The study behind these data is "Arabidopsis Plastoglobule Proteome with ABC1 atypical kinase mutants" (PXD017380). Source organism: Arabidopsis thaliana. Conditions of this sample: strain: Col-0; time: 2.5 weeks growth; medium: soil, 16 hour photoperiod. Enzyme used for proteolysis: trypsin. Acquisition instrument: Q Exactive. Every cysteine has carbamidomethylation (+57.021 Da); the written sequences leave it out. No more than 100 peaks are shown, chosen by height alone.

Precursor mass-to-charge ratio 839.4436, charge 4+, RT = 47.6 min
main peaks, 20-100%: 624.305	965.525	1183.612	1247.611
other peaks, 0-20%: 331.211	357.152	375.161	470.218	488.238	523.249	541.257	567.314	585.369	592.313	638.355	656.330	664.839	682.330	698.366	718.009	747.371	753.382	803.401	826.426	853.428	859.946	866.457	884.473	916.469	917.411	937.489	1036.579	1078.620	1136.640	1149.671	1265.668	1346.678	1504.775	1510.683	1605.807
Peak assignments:
747.371	y7
1247.611	y11
624.305	y11^2
1346.678	y12
1504.775	y14
1605.807	y15
803.401	y15^2
859.946	y16^2
916.469	y17^2
488.238	b5
656.330	b7
826.426	b9
1183.612	y11-CH4SO
592.313	y11-CH4SO^2
664.839	y12-H2O^2
470.218	b5-H2O
541.257	b6-H2O
567.314	PAVEGI internal
Top candidate: DTASIAPAVEGIDALVILTSAVPQM(+15.99)KPGFDPSK
Assignment confidence: 90%
Other possibilities: -
Matched intensity: 62%
Bond coverage: 10 of 32
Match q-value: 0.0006
Order not fixed by the main ion series: D1-I5, A6-P7, A8-V9, E10-V16, S20-A21, P23-K26, P27-K33